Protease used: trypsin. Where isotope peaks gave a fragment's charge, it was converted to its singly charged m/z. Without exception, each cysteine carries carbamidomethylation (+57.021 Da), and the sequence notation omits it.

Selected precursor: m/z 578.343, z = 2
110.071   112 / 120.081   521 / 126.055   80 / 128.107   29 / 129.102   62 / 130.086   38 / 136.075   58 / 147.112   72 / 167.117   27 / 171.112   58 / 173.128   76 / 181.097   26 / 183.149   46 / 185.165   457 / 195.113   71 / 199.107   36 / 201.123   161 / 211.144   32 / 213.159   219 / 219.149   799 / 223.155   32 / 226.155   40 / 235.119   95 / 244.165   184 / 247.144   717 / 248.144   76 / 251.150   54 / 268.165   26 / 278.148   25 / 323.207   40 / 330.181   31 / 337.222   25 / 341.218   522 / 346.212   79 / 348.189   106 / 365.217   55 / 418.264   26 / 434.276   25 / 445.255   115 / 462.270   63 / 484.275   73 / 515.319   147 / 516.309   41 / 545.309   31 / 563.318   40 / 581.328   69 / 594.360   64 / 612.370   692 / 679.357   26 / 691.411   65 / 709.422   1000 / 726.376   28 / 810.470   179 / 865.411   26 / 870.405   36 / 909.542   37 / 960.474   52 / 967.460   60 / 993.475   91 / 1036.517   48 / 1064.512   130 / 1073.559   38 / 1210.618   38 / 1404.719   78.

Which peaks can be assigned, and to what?
147.112,y1 +K
418.264,y4 +GLT
515.319,y5 +P
612.370,y6 +P
709.422,y7 +P
810.470,y8 +T
909.542,y9 +V
247.144,b2 +VF
346.212,b3 +V
129.102,y1-H2O
130.086,y1-NH3
594.360,y6-H2O
691.411,y7-H2O
219.149,a2
167.117,internal-PP-CO
171.112,internal-GL
173.128,internal-VT-CO
181.097,internal-TP-H2O
195.113,internal-PP
199.107,internal-TP
201.123,internal-VT
268.165,internal-PGL
330.181,internal-FVT-H2O
348.189,internal-FVT
365.217,internal-PPGL
462.270,internal-PPPGL
563.318,internal-PPPGLT
120.081,immonium F

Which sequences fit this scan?
VFVTPPPGLTK (0.99)

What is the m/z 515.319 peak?
m/z 515.319 represents y5, namely the last 5 residues (PGLTK), charge 1+.

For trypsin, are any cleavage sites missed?
None.